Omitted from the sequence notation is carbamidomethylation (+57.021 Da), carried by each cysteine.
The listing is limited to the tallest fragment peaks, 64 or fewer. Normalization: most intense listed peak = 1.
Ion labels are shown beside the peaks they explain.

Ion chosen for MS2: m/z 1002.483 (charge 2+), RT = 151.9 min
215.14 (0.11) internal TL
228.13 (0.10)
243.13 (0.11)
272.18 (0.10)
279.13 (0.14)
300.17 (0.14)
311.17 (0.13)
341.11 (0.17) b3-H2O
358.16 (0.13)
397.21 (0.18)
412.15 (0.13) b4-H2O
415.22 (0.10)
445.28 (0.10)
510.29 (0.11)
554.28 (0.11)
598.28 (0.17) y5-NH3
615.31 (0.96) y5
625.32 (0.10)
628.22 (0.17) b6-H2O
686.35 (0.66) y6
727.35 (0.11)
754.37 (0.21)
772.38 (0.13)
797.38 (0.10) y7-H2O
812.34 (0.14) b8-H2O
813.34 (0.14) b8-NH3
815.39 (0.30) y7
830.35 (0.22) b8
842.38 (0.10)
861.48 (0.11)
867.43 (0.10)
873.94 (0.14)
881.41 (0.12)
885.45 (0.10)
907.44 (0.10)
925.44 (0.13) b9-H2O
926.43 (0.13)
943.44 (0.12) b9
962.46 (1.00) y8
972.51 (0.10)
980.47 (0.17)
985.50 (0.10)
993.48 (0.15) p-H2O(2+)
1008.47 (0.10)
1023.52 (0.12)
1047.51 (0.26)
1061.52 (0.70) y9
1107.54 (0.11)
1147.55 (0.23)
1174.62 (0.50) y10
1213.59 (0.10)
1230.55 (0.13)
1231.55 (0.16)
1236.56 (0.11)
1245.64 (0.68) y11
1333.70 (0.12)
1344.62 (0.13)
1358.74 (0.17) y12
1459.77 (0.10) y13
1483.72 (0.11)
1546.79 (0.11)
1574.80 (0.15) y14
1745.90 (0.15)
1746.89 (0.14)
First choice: EDNADTLALVFEAPNQEK
ID confidence: 99%
Monoisotopic mass: 2002.9484 Da
Explained intensity: 56%
Source protein: Proliferating cell nuclear antigen (PCNA, P12004)
Organism: Homo sapiens
Residues the ladder does not order: E1-A4, P14-K18

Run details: The sample was sourced from Homo sapiens. Conditions of this sample: material: cell lysate tryptic digest; method: 1D RP UHPLC-MS/MS, 240 min gradient. The spectra were recorded with HCD fragmentation.